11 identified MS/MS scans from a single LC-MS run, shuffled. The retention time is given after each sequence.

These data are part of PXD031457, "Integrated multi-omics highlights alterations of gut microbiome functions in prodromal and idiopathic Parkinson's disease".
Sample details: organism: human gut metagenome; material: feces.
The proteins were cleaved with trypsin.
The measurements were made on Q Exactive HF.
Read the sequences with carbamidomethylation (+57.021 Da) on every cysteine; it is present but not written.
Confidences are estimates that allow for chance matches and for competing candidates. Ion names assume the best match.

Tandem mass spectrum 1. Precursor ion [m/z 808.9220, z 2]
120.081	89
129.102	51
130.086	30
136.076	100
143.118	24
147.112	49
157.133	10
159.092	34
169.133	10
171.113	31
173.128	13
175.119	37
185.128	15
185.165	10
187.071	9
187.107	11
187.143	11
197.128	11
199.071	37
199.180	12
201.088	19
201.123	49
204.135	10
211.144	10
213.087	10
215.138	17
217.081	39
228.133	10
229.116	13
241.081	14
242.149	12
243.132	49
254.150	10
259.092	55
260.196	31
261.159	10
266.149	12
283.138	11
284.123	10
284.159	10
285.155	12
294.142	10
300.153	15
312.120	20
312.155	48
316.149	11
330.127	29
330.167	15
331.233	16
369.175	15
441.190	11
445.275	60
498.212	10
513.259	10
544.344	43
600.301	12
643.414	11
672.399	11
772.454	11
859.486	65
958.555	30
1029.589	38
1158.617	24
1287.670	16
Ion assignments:
147.112,y1
260.196,y2
331.233,y3
445.275,y4
544.344,y5
643.414,y6
772.454,y7
859.486,y8
958.555,y9
1029.589,y10
1287.670,y12
217.081,b2
330.167,b3
129.102,y1-H2O
130.086,y1-NH3
199.071,b2-H2O
312.155,b3-H2O
285.155,int VNA
300.153,int EAV
312.120,int EEA-H2O
316.149,int VSE
330.127,int EEA
Likeliest peptide: ESIEEAVSEVVNALK (0.99)
Eluted at 127.6 min

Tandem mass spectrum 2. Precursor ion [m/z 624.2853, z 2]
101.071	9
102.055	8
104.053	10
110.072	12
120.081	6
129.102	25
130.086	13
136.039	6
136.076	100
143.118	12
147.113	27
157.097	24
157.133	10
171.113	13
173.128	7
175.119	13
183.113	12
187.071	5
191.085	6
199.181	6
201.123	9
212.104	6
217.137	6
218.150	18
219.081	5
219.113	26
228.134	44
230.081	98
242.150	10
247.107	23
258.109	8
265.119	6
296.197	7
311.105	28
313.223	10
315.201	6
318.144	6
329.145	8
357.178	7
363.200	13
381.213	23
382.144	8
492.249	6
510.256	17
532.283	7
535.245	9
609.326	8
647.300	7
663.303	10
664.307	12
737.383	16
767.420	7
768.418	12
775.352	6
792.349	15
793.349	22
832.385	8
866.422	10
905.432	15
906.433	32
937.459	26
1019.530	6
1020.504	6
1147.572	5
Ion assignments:
147.113,y1
218.150,y2
381.213,y3
510.256,y4
609.326,y5
737.383,y7
866.422,y8
937.459,y9
311.105,b2
382.144,b3
129.102,y1-H2O
130.086,y1-NH3
201.123,y2-NH3
363.200,y3-H2O
492.249,y4-H2O
1020.504,y10-CH4SO
247.107,b2-CH4SO
318.144,b3-CH4SO
228.134,int GAV
258.109,int AEG
329.145,int AEGA
357.178,int EGAV
102.055,immonium E
104.053,immonium M
136.076,immonium Y
Likeliest peptide: YM(ox)AEGAVEYAK (0.99)
Eluted at 41.3 min

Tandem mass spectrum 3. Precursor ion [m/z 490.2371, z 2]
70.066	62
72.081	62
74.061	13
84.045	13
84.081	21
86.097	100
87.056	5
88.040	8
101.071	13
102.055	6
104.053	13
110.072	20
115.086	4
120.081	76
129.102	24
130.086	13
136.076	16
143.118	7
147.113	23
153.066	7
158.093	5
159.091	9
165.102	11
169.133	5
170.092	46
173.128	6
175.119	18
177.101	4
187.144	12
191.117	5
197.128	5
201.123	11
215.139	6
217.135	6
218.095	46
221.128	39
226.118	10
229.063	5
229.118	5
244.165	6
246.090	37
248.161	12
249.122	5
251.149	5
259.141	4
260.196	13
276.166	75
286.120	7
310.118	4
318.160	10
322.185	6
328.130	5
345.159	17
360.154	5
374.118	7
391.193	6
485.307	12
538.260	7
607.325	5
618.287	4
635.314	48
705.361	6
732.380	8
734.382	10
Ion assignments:
175.119,y1
276.166,y2
391.193,y3
538.260,y4
635.314,y5
318.160,y5 2+
734.382,y6
246.090,b2
345.159,b3
158.093,y1-NH3
259.141,y2-NH3
618.287,y5-NH3
229.063,b2-NH3
328.130,b3-NH3
87.056,a1
218.095,a2
169.133,int VP-CO
197.128,int VP
360.154,int PFD
70.066,immonium P
72.081,immonium V
74.061,immonium T
88.040,immonium D
104.053,immonium M
120.081,immonium F
Likeliest peptide: NMVPFDTR (0.99)
Eluted at 57.0 min

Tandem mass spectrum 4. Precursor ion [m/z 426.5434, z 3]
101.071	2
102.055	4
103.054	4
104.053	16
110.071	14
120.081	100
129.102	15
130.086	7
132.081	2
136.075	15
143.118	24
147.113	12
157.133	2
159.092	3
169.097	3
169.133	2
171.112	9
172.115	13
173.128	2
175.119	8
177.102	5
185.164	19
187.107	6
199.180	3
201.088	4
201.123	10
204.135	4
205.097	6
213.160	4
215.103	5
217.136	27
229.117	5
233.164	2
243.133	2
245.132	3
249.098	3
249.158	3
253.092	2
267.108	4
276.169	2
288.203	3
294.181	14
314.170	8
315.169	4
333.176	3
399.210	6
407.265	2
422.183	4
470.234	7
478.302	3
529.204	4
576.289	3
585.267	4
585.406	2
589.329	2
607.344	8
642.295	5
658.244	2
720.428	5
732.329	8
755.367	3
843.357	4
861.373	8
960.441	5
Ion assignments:
147.113,y1
204.135,y2
333.176,y3
470.234,y4
585.267,y5
732.329,y6
861.373,y7
960.441,y8
205.097,b2
129.102,y1-H2O
130.086,y1-NH3
187.107,y2-NH3
315.169,y3-H2O
843.357,y7-H2O
422.183,y7-H2O 2+
177.102,a2
143.118,int GI-CO
171.112,int GI
185.164,int IV-CO
201.123,int VE-CO
213.160,int IV
229.117,int VE
249.098,int HE-H2O
253.092,int DH
267.108,int HE
529.204,int EFDH
102.055,immonium E
110.071,immonium H
120.081,immonium F
Likeliest peptide: FGIVEFDHEGK (0.99)
Eluted at 68.4 min

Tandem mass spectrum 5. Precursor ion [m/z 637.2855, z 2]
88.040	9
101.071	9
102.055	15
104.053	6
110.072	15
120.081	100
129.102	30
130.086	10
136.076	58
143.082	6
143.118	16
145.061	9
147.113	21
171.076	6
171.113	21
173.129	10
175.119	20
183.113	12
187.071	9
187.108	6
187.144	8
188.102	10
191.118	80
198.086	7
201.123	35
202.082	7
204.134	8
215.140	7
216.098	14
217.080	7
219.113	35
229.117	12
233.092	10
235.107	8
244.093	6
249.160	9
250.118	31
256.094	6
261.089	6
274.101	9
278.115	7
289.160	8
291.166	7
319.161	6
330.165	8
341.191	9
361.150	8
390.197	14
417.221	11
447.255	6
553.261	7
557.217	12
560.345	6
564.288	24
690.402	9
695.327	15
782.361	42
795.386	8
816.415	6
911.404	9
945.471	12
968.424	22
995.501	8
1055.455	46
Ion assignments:
175.119,y1
289.160,y2
417.221,y3
564.288,y4
695.327,y5
782.361,y6
911.404,y7
968.424,y8
1055.455,y9
219.113,b2
191.118,a2
145.061,int SG
187.071,int GE
217.080,int ES
235.107,int FS
256.094,int SGE-H2O
274.101,int SGE
101.071,immonium Q
102.055,immonium E
104.053,immonium M
120.081,immonium F
Likeliest peptide: AFSGESMFQNR (0.99)
Eluted at 62.2 min

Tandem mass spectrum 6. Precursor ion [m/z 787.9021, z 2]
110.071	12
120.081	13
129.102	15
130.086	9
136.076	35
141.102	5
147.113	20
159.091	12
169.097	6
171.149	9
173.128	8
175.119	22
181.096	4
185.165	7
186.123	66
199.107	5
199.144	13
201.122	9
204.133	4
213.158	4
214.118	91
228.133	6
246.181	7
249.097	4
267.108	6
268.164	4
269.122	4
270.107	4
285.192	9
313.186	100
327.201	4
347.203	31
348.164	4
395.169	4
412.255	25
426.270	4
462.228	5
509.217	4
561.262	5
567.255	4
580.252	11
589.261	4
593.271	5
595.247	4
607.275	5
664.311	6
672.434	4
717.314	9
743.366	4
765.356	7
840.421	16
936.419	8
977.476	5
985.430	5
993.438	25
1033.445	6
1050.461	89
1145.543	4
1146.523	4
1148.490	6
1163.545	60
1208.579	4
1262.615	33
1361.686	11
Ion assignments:
175.119,y1
347.203,y3
462.228,y4
593.271,y5
664.311,y6
765.356,y7
936.419,y9
993.438,y10
1050.461,y11
1163.545,y12
1262.615,y13
1361.686,y14
214.118,b2
313.186,b3
412.255,b4
1145.543,y12-H2O
1146.523,y12-NH3
186.123,a2
285.192,a3
171.149,int VV-CO
185.165,int VI-CO
199.144,int VV
213.158,int VI
228.133,int IGG
327.201,int VIGG
Likeliest peptide: NVVVIGGGNTAMDTAR (0.99)
Eluted at 60.0 min

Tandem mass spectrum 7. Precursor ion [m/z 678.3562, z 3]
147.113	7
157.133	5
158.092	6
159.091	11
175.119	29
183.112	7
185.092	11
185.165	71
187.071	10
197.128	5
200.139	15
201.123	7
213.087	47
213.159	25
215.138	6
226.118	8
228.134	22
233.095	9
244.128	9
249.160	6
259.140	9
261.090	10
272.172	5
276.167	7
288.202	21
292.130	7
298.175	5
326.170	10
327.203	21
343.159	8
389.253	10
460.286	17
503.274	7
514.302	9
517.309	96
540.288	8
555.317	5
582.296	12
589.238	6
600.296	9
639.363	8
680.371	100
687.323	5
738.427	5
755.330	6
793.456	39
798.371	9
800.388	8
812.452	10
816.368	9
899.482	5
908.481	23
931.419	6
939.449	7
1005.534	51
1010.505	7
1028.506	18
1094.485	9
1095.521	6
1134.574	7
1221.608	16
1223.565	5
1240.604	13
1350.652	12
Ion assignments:
175.119,y1
276.167,y2
389.253,y3
460.286,y4
517.309,y5
680.371,y6
793.456,y7
908.481,y8
1005.534,y9
503.274,y9 2+
1134.574,y10
1221.608,y11
1350.652,y12
213.159,b2
327.203,b3
555.317,b5
812.452,b7
899.482,b8
1240.604,b11
158.092,y1-NH3
259.140,y2-NH3
1010.505,b9-H2O
1223.565,b11-NH3
185.165,a2
185.092,int PD-CO
197.128,int IT-H2O
200.139,int IN-CO
213.087,int PD
215.138,int IT
228.134,int IN
244.128,int DK
292.130,int YGA
326.170,int PDI
343.159,int NLD
Likeliest peptide: VINLDKESEPDIYGAITR (0.99)
Eluted at 83.8 min

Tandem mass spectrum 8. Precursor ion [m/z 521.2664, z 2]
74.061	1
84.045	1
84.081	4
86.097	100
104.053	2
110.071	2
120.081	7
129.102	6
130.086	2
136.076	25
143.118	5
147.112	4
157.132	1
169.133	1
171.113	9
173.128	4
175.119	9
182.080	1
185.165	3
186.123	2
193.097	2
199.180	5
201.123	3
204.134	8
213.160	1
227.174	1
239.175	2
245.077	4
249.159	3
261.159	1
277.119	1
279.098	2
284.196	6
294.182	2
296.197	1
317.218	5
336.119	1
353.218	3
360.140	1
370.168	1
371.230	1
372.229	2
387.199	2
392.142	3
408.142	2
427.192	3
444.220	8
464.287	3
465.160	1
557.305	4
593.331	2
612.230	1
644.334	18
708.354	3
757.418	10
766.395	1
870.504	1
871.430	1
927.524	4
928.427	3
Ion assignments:
147.112,y1
204.134,y2
317.218,y3
464.287,y4
593.331,y5
708.354,y6
171.113,b2
129.102,y1-H2O
130.086,y1-NH3
186.123,y2-H2O
143.118,a2
245.077,int DE
261.159,int FL
277.119,int EF
279.098,int YD
336.119,int GYD
392.142,int DEF
408.142,int YDE
465.160,int GYDE
84.045,immonium E-H2O
84.081,immonium K-NH3
86.097,immonium L/I
120.081,immonium F
136.076,immonium Y
Likeliest peptide: LGYDEFLGK (0.99)
Eluted at 74.1 min

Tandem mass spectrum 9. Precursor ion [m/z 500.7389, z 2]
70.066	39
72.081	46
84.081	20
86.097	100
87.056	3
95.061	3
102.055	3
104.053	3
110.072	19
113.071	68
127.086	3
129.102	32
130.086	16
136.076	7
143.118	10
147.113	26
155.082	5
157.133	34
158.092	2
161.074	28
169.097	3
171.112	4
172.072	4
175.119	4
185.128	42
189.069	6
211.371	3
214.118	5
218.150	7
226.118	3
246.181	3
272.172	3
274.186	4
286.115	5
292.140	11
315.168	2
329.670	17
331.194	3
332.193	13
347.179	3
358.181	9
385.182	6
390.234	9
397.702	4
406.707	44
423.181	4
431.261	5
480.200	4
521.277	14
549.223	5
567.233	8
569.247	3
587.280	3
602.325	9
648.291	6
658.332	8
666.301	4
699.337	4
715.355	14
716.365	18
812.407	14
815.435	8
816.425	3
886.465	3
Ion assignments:
147.113,y1
246.181,y2
390.234,y4
521.277,y5
658.332,y6
329.670,y6 2+
715.355,y7
358.181,y7 2+
812.407,y8
406.707,y8 2+
189.069,b2
480.200,b5
129.102,y1-H2O
130.086,y1-NH3
397.702,y8-H2O 2+
161.074,a2
292.140,int PGH
423.181,int MPGH
567.233,int PGHMGS
70.066,immonium P
72.081,immonium V
84.081,immonium K-NH3
104.053,immonium M
110.072,immonium H
Likeliest peptide: GMPGHMGSVK (0.99)
Probable co-eluting peptide: IAVNGNVNAK [z=2] - b2 185.128, y2 218.150, y3 332.193, y4 431.261, y6 602.325, y7 716.365, y8 815.435
Eluted at 29.1 min

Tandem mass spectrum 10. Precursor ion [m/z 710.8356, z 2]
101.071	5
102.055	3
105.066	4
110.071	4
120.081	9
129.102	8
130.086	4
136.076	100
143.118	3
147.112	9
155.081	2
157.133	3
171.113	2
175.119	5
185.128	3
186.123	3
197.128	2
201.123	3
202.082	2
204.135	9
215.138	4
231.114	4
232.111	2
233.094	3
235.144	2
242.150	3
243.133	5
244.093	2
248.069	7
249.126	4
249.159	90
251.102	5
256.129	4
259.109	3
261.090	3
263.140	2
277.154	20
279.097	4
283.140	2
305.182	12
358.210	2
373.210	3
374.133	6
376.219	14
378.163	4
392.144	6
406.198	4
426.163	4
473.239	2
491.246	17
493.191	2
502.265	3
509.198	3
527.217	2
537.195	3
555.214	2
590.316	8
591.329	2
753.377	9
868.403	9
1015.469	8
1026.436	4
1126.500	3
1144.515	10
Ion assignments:
147.112,y1
204.135,y2
305.182,y3
376.219,y4
491.246,y5
590.316,y6
753.377,y7
868.403,y8
1015.469,y9
1144.515,y10
277.154,b2
406.198,b3
129.102,y1-H2O
130.086,y1-NH3
186.123,y2-H2O
358.210,y4-H2O
473.239,y5-H2O
1126.500,y10-H2O
249.159,a2
215.138,int IE-CO
235.144,int YV-CO
243.133,int IE
251.102,int DY-CO
263.140,int YV
279.097,int DY
374.133,int EFD-H2O
378.163,int DYV
392.144,int EFD
426.163,int FDY
493.191,int DYVD
102.055,immonium E
120.081,immonium F
136.076,immonium Y
Likeliest peptide: YIEFDYVDATGK (0.99)
Eluted at 78.7 min

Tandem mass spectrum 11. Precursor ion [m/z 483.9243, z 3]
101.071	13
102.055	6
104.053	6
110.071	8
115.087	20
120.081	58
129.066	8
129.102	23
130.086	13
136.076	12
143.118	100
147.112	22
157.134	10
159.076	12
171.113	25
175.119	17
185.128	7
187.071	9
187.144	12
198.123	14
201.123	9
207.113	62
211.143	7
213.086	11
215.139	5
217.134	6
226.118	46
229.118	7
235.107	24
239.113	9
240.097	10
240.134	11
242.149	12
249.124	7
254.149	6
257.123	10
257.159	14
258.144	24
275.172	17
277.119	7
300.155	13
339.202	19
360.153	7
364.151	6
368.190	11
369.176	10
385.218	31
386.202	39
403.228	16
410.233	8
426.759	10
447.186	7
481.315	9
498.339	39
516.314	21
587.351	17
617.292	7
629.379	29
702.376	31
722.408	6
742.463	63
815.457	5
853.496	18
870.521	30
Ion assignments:
147.112,y1
275.172,y2
403.228,y3
516.314,y4
587.351,y5
702.376,y6
815.457,y7
171.113,b2
258.144,b3
129.102,y1-H2O
130.086,y1-NH3
257.159,y2-H2O
385.218,y3-H2O
386.202,y3-NH3
240.134,b3-H2O
617.292,b6-H2O
143.118,a2
300.155,int LDA
364.151,int SFE
101.071,immonium Q
102.055,immonium E
120.081,immonium F
Likeliest peptide: GLSFETLDAIQQK (0.99)
Eluted at 89.9 min